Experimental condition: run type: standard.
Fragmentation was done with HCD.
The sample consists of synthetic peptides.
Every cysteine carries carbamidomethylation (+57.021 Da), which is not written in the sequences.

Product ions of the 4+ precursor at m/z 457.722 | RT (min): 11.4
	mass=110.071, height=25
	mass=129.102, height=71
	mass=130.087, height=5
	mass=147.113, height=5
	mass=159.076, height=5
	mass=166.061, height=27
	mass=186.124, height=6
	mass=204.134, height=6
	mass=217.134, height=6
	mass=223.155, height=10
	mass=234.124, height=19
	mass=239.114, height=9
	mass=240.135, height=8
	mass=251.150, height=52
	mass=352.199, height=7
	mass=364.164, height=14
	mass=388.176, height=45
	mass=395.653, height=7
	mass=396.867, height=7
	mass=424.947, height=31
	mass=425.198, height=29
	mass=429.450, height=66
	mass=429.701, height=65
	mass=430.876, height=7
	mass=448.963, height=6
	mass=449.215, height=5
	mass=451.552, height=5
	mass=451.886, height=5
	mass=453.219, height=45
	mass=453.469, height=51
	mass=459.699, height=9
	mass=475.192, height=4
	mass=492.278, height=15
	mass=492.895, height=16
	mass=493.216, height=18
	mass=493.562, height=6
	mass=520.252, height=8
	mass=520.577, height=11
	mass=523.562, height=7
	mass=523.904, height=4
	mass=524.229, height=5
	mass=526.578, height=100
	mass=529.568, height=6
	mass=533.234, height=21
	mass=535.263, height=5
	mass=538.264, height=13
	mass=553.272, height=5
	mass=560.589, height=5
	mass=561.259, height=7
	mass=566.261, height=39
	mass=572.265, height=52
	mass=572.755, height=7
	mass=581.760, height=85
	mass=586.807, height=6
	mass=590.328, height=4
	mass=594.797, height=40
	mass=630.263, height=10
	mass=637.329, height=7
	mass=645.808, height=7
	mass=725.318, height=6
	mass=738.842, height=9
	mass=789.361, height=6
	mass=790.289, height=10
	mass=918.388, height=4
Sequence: IHTGEKPFKCHECGK
How sure: 99%
Not ruled out: nothing close
Modified residues: only the fixed ones
Calculated mass: 1826.8556 Da
Neutral mass: 1826.859 Da
Peaks accounted for: imm(H) = 110.071, y1-H2O+ = 129.102, y1-NH3+ = 130.087, y1+ = 147.113, int(TG) = 159.076, y2-H2O+ = 186.124, y2+ = 204.134, a2+ = 223.155, int(HT) = 239.114, b2+ = 251.150, b3+ = 352.199, y3+ = 364.164, y9+++ = 388.176, y6++ = 395.653, y14++++ = 429.450, y14++++ 13C = 429.701, y10+++ = 430.876, p-H2O++++ = 453.219, p-NH3++++ = 453.469, y7++ = 459.699, y4-H2O+ = 475.192, y12+++ = 492.895, y4+ = 493.216, b5-H2O+ = 520.252, y8-H2O++ = 524.229, y13+++ = 526.578, y8++ = 533.234, b5+ = 538.264, b14+++ = 561.259, y14+++ = 572.265, y9-H2O++ = 572.755, y9++ = 581.760, y5+ = 630.263, y10++ = 645.808, y12++ = 738.842, y13++ = 789.361, y6+ = 790.289, y7+ = 918.388